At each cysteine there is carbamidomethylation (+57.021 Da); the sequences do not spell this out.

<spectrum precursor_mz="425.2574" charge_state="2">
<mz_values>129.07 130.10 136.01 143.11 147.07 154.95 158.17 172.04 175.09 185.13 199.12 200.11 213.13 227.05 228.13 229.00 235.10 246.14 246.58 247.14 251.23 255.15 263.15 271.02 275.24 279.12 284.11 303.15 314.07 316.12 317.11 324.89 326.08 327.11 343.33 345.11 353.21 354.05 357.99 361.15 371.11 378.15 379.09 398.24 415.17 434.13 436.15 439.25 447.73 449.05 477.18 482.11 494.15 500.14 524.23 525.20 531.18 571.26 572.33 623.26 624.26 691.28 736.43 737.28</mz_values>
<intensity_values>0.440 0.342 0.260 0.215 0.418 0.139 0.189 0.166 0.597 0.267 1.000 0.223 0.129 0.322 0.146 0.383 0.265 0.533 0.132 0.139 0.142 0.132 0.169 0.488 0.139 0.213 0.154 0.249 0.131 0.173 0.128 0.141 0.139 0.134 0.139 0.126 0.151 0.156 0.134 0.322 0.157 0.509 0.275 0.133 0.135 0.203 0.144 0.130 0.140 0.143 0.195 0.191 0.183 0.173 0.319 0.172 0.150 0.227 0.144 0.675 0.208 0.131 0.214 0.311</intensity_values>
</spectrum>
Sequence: ILVYVDK
How sure: 0.98
Next best: none found
Modifications: none
Formula: C41H68N8O11
Theoretical neutral mass: 848.5008 Da
Precursor mass error: -0.6 ppm
Matched intensity: 28%
Bond coverage: 5 of 6
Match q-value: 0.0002
Protein: histidine kinase (Tery_2216, Q112X9)
Position in protein: 554-560
Species: Trichodesmium erythraeum
Residues the ladder does not order: V5-D6
Fragment matches: y1-H2O = 129.07; Imm-Y = 136.01; y1 = 147.07; a2 = 199.12; b2 = 227.05; y3 = 361.15; y4 = 524.23; y5 = 623.26; y5 M+1 = 624.26; y6 = 736.43

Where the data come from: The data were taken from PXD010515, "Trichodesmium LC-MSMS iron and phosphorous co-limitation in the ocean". The material is from Trichodesmium erythraeum IMS101. Experimental condition: strain: IMS101. Protease for the digest: trypsin. Measurements were performed with Orbitrap Fusion as the instrument. Fragment m/z values are accurate only to about 0.5.